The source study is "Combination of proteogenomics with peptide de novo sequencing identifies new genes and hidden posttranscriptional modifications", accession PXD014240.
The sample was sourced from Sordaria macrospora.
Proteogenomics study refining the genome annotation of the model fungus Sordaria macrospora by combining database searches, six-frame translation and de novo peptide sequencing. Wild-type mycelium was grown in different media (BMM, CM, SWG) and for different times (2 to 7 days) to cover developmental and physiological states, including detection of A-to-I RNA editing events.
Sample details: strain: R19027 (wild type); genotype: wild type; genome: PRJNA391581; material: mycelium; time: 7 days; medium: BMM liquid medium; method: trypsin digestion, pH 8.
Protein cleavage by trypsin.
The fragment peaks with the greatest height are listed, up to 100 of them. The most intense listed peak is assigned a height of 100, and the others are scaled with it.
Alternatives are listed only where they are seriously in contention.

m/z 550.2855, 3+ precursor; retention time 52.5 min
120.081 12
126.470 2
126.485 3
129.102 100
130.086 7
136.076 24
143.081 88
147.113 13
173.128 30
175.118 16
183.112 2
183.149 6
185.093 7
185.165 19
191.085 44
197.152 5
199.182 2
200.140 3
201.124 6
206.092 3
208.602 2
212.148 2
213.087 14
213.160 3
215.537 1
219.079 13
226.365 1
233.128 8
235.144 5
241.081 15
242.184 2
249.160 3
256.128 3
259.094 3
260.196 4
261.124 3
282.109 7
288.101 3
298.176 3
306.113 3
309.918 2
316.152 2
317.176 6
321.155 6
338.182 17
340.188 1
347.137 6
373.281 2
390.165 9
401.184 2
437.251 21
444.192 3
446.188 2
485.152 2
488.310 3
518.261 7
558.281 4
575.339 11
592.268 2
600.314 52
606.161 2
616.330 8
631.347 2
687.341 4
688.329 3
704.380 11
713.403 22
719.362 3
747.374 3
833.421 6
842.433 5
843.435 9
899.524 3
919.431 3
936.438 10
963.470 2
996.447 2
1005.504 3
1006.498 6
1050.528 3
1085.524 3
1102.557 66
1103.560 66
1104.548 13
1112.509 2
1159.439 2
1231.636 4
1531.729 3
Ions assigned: 136.08 imm. Y | 175.12 y1 | 191.09 a2 | 219.08 b2 | 288.10 b3-H2O | 306.11 b3 | 321.16 y2-NH3 | 338.18 y2 | 390.17 internal PYE | 401.18 b4-H2O | 437.25 y3 | 518.26 internal KPYE | 600.31 y4 | 713.40 y5 | 842.43 y6 | 919.43 b8-NH3 | 936.44 b8 | 1005.50 y7 | 1085.52 y8-NH3 | 1102.56 y8 | 1103.56 y8 13C
Hits:
1) SMSIKPYEIYVYR 99%
Explained intensity: 43%; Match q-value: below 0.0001; From protein: Uncharacterized protein (SMACR_08401, A0A8S8ZA57); Protein positions: 252-264; Organism: Sordaria macrospora; Observed mass: 1647.835 Da